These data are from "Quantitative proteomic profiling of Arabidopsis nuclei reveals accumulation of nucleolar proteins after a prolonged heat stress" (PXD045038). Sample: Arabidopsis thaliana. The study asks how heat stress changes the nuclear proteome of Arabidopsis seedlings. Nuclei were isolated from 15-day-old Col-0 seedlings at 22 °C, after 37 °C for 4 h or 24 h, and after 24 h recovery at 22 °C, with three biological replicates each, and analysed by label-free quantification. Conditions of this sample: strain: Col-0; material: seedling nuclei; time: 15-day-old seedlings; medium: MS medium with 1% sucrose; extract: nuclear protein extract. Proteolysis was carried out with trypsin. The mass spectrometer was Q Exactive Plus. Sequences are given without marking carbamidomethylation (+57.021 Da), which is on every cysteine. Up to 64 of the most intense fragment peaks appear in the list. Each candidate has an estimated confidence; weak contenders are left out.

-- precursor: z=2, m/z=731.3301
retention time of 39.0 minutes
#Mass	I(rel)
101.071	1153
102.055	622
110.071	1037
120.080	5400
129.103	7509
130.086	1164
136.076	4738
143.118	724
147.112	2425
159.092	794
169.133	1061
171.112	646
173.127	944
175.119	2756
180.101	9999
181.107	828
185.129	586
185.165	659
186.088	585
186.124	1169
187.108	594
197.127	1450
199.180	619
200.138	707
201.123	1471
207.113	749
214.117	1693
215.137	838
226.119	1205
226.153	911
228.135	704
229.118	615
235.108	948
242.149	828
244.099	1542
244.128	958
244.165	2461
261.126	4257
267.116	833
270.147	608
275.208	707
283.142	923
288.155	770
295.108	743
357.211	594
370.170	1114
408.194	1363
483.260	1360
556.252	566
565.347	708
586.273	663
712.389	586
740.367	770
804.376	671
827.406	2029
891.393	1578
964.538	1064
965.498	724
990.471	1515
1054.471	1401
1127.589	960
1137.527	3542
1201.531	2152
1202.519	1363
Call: IM[Oxidation]FYSTFYAM[Oxidation]R
Reliability: 99%
Modifications: oxidation on M2 and oxidation on M10; Calculated monoisotopic mass: 1460.6468 Da; Precursor mass error: -0.8 ppm
Annotation:
120.080: immonium F
136.076: immonium Y
175.119: y1+
197.127: b2-CH4SO+
261.126: b2+
408.194: b3+
556.252: y4+
740.367: y6-CH4SO+
804.376: y6+
827.406: y7-CH4SO+
891.393: y7+
990.471: y8-CH4SO+
1054.471: y8+
1137.527: y9-CH4SO+
1201.531: y9+